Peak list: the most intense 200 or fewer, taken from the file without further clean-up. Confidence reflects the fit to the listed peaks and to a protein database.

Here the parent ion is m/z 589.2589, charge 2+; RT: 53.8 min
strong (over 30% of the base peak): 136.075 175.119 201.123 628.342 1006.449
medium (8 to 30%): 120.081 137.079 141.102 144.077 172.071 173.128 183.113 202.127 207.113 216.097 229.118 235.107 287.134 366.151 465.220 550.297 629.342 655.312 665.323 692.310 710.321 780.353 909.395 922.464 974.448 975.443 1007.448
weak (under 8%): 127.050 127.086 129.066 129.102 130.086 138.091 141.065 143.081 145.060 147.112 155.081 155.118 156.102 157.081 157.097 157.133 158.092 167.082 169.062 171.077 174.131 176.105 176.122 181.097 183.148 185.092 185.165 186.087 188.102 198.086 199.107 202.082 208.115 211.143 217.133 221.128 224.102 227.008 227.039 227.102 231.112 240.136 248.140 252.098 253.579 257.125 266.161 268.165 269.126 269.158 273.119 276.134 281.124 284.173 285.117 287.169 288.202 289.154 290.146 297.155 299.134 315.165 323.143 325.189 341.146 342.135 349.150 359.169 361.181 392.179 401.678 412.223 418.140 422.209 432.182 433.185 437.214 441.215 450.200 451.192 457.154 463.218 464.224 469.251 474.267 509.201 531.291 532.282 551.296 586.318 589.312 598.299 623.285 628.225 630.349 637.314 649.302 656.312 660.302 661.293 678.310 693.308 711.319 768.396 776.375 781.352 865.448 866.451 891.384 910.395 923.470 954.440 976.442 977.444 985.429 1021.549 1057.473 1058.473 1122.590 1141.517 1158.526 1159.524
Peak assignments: 175.119 -> y1 +R, 290.146 -> y2 +D, 437.214 -> y3 +F, 550.297 -> y4 +L, 665.323 -> y5 +D, 780.353 -> y6 +D, 909.395 -> y7 +E, 1006.449 -> y8 +P, 172.071 -> b1 +(carb)-Q, 269.126 -> b2 +P, 628.225 -> b5 +EDD, 158.092 -> y1-NH3, 273.119 -> y2-NH3, 891.384 -> y7-H2O, 252.098 -> b2-NH3, 144.077 -> a1, 457.154 -> PEDD internal, 120.081 -> imm. F, 176.122 -> y1 isotope, 551.296 -> y4 isotope, 781.352 -> y6 isotope, 910.395 -> y7 isotope, 1007.448 -> y8 isotope
Proposed peptide: (carb)-QPEDDLFDR, 90%
Mods: carbamylation on the N-terminus | Monoisotopic mass: 1176.5047 Da | Precursor mass error: -1.3 ppm | Matched intensity: 25% | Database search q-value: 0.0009 | Species: Homo sapiens | Stretches of unproven order: none

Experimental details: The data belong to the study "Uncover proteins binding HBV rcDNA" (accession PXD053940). Sample source (organism): Homo sapiens. The sample: strain: HepG2-NTCP-K7; material: cell extract; time: 5 min; extract: streptavidin bead pull-down, urea elution. Enzymatic digestion was performed using trypsin. Setup: Orbitrap Exploris 480, HCD.